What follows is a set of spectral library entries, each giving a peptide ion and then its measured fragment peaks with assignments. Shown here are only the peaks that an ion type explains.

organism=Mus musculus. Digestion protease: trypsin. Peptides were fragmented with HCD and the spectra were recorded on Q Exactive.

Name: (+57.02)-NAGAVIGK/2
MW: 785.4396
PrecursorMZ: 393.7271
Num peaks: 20
129.102 89 y1-H2O
130.086 36 y1-NH3
144.077 50 a1
147.113 57 y1
172.072 42 b1
186.124 19 y2-H2O
187.108 10 y2-NH3
200.102 5 internal-AGA
204.134 100 y2
215.114 62 a2
226.082 5 b2-NH3
228.134 44 internal-GAV
243.109 20 b2
283.103 12 b3-NH3
299.170 11 internal-AGAV
317.218 86 y3
416.287 23 y4
487.320 11 y5
544.345 64 y6
615.377 12 y7
Match confidence: 0.85

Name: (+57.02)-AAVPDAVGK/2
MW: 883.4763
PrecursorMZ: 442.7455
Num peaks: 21
101.071 71 a1
129.102 36 y1-H2O
130.086 14 y1-NH3
147.113 15 y1
172.108 100 a2
185.092 4 internal-PD-CO
186.124 7 y2-H2O
200.103 80 b2
204.134 19 y2
213.087 17 internal-PD
284.124 43 internal-PDA
293.663 7 y6++
299.171 4 b3
303.203 14 y3
374.240 17 y4
383.193 26 internal-AVPD
440.213 4 internal-PDAVG
489.268 7 y5
586.320 65 y6
685.388 23 y7
756.426 5 y8
Match confidence: 0.85

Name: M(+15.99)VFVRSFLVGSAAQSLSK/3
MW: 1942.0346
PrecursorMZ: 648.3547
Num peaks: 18
101.071 11 Q immonium
120.081 40 F immonium
129.102 26 y1-H2O
130.086 6 y1-NH3
147.112 17 y1
234.144 12 y2
347.228 4 y3
348.192 50 internal-SFL
434.260 14 y4
545.291 5 y5-NH3
562.318 5 y5
633.351 13 y6
704.388 10 y7
830.434 6 y9-H2O
848.447 100 y9
929.502 5 y10-H2O
947.516 49 y10
1060.598 16 y11
Match confidence: 0.99

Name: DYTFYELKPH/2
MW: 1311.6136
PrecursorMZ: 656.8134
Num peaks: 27
102.055 6 E immonium
110.071 22 H immonium
120.081 56 F immonium
136.075 47 Y immonium
156.076 31 y1
221.128 32 internal-TF-CO
235.120 25 y2-H2O
242.186 18 internal-LK
249.122 5 internal-TF
251.102 100 a2
253.129 56 y2
279.097 25 b2
283.143 10 internal-FY-CO
293.112 15 internal-YE
311.137 6 internal-FY
362.133 28 b3-H2O
380.143 16 b3
381.225 11 y3
406.196 5 internal-YEL
440.179 13 internal-FYE
494.306 10 y4
509.200 5 b4-H2O
541.227 5 internal-TFYE
553.264 5 internal-FYEL
623.348 16 y5
786.412 28 y6
933.478 15 y7
Match confidence: 0.99